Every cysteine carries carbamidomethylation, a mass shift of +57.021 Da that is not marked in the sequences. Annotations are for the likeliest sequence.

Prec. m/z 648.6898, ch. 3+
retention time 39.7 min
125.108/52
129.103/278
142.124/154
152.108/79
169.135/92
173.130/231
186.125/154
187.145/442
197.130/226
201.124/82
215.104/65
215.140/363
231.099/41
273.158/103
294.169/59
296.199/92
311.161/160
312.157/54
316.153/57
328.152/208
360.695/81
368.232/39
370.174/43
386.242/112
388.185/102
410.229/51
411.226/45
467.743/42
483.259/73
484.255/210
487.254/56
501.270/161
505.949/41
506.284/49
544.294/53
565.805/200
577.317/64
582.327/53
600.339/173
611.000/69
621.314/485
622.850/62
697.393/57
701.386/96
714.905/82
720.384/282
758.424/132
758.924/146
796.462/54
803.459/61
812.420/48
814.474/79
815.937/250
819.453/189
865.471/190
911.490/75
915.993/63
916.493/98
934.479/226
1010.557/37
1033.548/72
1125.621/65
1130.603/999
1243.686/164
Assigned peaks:
231.10,y_2
328.15,y_3
484.26,y_4
621.31,y_5
311.16,y_5++
720.38,y_6
360.70,y_6++
819.45,y_7
410.23,y_7++
934.48,y_8
467.74,y_8++
1033.55,y_9
1130.60,y_10
565.81,y_10++
1243.69,y_11
714.91,y_13++
758.42,y_14++
815.94,y_15++
544.29,y_15+++
865.47,y_16++
577.32,y_16+++
915.99,y_17++
611.00,y_17+++
215.14,b_2
701.39,b_7
814.47,b_8
1125.62,b_11
197.13,b_2-H2O
296.20,b_3-H2O
411.23,b_4-H2O
796.46,b_8-H2O
187.15,a_2
173.13,int(TV-CO)
186.13,int(GK)
201.12,int(TV)
215.10,int(VD)
273.16,int(SGK)
294.17,int(HR)
312.16,int(PVD)
316.15,int(TVD)
386.24,int(SGKL)
388.19,int(DSGK)
758.92,y_14++ isotope
916.49,y_17++ isotope
Best hit: LTVDSGKLPVDVVHRPPD
Estimated probability: 0.99
Elemental formula: C86H142N24O27 | Calculated monoisotopic mass: 1943.0476 Da | Precursor error: -0.0 ppm | Explained intensity: 81% | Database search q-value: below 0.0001 | Protein: Uncharacterized protein LOC113496134 (LOC113496134, A0A7E5VRY9) | Taxon: Trichoplusia ni | Residues the ladder does not order: G6-K7, P17-D18

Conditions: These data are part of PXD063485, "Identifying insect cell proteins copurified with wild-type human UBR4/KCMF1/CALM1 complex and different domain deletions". The sample comes from Trichoplusia ni. Sample details: strain: High Five cells; material: purified recombinant human UBR4/KCMF1/CALM1 complex with copurified insect proteins; extract: HisTrap affinity and size-exclusion purification. The peptides come from proteins digested with trypsin. Instrument = Orbitrap Exploris 480; fragmentation = HCD.